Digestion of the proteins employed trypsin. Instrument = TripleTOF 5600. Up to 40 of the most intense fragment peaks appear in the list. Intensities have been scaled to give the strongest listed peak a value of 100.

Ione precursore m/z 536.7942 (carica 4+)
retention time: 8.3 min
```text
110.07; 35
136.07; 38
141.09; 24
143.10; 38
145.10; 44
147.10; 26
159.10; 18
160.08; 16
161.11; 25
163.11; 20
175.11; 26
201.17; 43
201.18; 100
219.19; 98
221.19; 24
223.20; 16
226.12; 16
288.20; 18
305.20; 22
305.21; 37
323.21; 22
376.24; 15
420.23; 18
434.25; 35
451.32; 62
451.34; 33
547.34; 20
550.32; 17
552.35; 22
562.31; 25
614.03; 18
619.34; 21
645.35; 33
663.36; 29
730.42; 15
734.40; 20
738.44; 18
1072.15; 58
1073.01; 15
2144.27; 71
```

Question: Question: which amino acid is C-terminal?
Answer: K (lysine).

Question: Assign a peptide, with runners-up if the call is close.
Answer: [+304.2054]-EQTAPQQGYVDATK[+304.2054] (confident, 99%)

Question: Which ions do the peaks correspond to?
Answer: {"434.25": "b1", "451.32": "y1", "552.35": "y2", "562.31": "b2", "645.35": "b3-H2O", "663.36": "b3", "734.40": "b4", "738.44": "y4"}

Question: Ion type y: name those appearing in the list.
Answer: y1, y2 and y4.

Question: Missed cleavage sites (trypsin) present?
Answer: It has none.

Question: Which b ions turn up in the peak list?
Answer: b1, b2, b3 and b4.

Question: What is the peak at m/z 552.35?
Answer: It is y2 at m/z 552.35: the last 2 residues (TK), charge 1+.